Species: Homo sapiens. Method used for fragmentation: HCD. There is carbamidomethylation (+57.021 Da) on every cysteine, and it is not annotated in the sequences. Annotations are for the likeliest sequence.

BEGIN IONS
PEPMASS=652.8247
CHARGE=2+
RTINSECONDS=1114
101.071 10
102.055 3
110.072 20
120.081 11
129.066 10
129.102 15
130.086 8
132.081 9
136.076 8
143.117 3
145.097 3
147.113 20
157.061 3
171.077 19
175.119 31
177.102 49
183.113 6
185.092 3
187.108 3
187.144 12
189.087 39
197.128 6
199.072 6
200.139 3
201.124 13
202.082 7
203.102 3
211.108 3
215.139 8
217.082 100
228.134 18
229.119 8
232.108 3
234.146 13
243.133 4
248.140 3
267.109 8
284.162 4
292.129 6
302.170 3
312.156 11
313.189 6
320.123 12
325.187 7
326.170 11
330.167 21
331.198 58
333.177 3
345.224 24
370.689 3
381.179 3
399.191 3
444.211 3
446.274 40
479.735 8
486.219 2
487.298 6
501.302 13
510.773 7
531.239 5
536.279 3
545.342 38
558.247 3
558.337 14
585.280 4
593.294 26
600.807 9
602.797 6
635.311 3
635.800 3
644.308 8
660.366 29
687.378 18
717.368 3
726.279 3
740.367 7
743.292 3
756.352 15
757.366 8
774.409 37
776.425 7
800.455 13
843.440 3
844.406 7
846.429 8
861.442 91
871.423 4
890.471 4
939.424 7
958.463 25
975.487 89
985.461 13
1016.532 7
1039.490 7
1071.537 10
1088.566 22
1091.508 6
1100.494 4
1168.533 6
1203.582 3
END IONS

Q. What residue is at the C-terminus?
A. Arginine, i.e. R.

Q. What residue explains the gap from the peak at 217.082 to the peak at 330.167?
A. The separation is 113.085, consistent with leucine or isoleucine (L/I) at residue mass 113.084.

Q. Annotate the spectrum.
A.
  175.119 y1 +R
  345.224 y3 +GL
  446.274 y4 +T
  545.342 y5 +V
  660.366 y6 +D
  774.409 y7 +N
  861.442 y8 +S
  975.487 y9 +N
  1088.566 y10 +L
  217.082 b2 +TD
  330.167 b3 +L
  444.211 b4 +N
  531.239 b5 +S
  843.440 y8-18
  958.463 y9-17
  479.735 y9-17^2
  1071.537 y10-17
  536.279 y10-17^2
  593.294 y11-18^2
  199.072 b2-18
  312.156 b3-18
  743.292 b7-17
  189.087 a2
  302.170 a3
  644.308 prec-17^2
  183.113 int VT-18
  200.139 int LN-28
  201.124 int VT
  202.082 int NS
  228.134 int LN
  229.119 int DL

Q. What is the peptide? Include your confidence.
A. TDLNSNDVTGLR - 0.99

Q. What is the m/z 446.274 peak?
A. The annotation at m/z 446.274 is y4, which stands for the last 4 residues (TGLR), charge 1+.

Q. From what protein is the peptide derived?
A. Pre-mRNA-splicing regulator WTAP (WTAP, Q15007), residues 45 to 56.

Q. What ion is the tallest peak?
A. mz=217.082; ion=b2; description=the first 2 residues (TD), charge 1+

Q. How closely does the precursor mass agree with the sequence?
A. From the calculated m/z, 652.8257, an error of -1.5 ppm follows.